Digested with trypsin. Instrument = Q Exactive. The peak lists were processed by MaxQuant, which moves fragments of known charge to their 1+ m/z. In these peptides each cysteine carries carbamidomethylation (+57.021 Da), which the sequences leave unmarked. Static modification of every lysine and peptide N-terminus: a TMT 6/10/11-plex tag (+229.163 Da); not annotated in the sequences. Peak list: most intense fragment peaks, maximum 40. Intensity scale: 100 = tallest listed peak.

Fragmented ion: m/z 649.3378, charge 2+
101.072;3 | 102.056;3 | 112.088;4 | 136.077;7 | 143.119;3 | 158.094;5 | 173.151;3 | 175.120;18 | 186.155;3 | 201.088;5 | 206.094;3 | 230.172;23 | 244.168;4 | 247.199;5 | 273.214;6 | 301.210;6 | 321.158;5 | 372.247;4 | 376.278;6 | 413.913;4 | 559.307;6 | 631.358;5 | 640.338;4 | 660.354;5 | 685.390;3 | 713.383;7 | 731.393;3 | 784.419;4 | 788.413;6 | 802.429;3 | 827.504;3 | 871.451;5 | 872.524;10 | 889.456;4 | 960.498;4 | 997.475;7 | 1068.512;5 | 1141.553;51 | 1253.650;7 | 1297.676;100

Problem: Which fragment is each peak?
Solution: Q immonium = 101.072, R-17 immonium = 112.088, Y immonium = 136.077, y(1)-17 = 158.094, y(1) = 175.120, whole tag = 230.172, a(1) = 273.214, b(1) = 301.210, y(2)-17 = 321.158, b(4) = 559.307, prec-18^2 = 640.338, b(5) = 660.354, b(6) = 788.413, b(7)-18 = 871.451, b(7) = 889.456, b(8) = 960.498, y(9) = 997.475, prec = 1297.676

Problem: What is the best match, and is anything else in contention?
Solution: AGSNTQTAYR
Probability correct: 0.99

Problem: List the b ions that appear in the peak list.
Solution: b1, b4, b5, b6, b7 and b8.